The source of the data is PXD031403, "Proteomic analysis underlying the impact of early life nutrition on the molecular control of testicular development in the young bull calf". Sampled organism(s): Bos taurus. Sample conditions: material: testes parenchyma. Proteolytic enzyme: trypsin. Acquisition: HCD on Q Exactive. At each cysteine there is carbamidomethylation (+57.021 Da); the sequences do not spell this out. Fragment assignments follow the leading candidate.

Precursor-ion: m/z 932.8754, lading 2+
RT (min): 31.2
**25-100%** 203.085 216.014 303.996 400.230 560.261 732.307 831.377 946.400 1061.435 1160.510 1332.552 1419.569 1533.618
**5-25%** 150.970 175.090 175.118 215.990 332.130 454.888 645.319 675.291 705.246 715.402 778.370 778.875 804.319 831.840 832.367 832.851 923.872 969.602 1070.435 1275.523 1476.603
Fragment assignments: {"y7": 732.31, "y10": 1061.44, "y5": 560.26, "y8": 831.38, "y4": 400.23, "y13": 1332.55, "y11": 1160.51, "b2": 203.09, "y16": 1533.62, "y14": 1419.57, "y9": 946.40, "a2": 175.09, "y15": 1476.60, "y6": 675.29, "y1": 175.12, "y12": 1275.52, "parent-H2O^2": 923.87, "b3": 332.13, "y17^2": 831.84, "b9": 804.32, "b8": 705.25}
Candidate: MAEGGSGDVDDVGDCPGAR, 99%
Modifications: only the fixed ones | Elemental formula: C71H113N23O32S2 | Error: -0.1 ppm | Matched intensity: 71% | Backbone bonds with an ion: 15 of 18 | From protein: Armadillo repeat-containing X-linked protein 3 (ARMCX3, E1BE36) | Species: Bos taurus | Neutral mass: 1863.736 Da